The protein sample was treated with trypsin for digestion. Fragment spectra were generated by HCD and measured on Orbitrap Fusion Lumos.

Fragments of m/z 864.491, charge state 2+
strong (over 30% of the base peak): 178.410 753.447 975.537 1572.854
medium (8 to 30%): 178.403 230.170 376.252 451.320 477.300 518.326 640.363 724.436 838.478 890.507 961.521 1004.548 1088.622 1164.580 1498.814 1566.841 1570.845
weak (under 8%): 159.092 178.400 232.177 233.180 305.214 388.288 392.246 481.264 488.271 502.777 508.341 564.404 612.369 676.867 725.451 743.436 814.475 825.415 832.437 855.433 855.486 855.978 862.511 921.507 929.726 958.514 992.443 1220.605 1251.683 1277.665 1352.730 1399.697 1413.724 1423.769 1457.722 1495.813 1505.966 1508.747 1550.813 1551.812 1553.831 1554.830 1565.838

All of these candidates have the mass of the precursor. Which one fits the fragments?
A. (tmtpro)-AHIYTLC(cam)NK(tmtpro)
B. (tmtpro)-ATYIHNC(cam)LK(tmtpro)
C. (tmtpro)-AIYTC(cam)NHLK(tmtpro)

B, peptide (tmtpro)-ATYIHNC(cam)LK(tmtpro).

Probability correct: 99%
Assignments: 305.21 [tag ion], 376.25 [b1], 451.32 [y1], 477.30 [b2], 488.27 [y5++], 502.78 [b6++], 564.40 [y2], 612.37 [a3], 640.36 [b3], 676.87 [y8++], 724.44 [y3], 725.45 [a4], 753.45 [b4], 838.48 [y4], 855.49 [precursor-H2O++], 855.98 [precursor-NH3++], 862.51 [a5], 890.51 [b5], 958.51 [y5-NH3], 975.54 [y5], 1004.55 [b6], 1088.62 [y6], 1164.58 [b7], 1251.68 [y7], 1277.67 [b8], 1352.73 [y8]